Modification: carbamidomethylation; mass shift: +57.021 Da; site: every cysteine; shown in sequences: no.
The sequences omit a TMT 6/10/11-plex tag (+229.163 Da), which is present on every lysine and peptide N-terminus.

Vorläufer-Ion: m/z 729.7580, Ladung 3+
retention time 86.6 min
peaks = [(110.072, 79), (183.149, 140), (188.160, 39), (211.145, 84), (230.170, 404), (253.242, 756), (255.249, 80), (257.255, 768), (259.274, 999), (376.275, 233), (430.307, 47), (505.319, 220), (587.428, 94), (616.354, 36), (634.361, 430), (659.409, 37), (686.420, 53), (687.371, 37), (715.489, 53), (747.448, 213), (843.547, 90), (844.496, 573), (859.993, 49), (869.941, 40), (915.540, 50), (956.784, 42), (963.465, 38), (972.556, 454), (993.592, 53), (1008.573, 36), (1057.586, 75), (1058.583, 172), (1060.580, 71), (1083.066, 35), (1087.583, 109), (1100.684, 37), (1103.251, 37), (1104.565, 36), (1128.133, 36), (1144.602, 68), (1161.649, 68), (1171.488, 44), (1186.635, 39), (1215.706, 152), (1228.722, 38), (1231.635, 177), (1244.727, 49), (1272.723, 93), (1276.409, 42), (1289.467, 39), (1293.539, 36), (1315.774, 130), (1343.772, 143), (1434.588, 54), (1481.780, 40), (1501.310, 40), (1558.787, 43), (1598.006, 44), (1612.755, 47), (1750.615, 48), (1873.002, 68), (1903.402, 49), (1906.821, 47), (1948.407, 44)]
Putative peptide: KQQLSGN[Deamidated]GAPIEEK (99%)
PTMs: deamidation on N7
Formula: C87[13C]12H166N21[15N]3O30
Monoisotopic mass: 2186.2515 Da
Mass error: +0.3 ppm
Explained intensity: 44%
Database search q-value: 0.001
From protein: Signal transducer and activator of transcription 5B (MGAL_10B092482, A0A8B6EWX1)
Residues: 363-376
Protein's organism: Mytilus galloprovincialis
Peaks accounted for:
- 230.170: whole tag
- 376.275: y1
- 505.319: y2
- 587.428: b1
- 616.354: y3-H2O
- 634.361: y3
- 715.489: b2
- 747.448: y4
- 843.547: b3
- 844.496: y5
- 915.540: y6
- 972.556: y7
- 1087.583: y8
- 1100.684: b6
- 1144.602: y9
- 1215.706: b7
- 1231.635: y10
- 1272.723: b8
- 1315.774: a9
- 1343.772: b9

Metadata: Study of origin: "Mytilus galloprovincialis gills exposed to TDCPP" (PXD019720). Sample from Mytilus galloprovincialis. Sample details: run type: fraction series; material: gills; mixed conditions: control, solvent control (acetone) and TDCPP 10 µg/L at 7 and 28 days; extract: high pH reversed-phase peptide fraction; fraction: fraction 4. Digestion: trypsin. The mass spectrometer was LTQ Orbitrap Elite.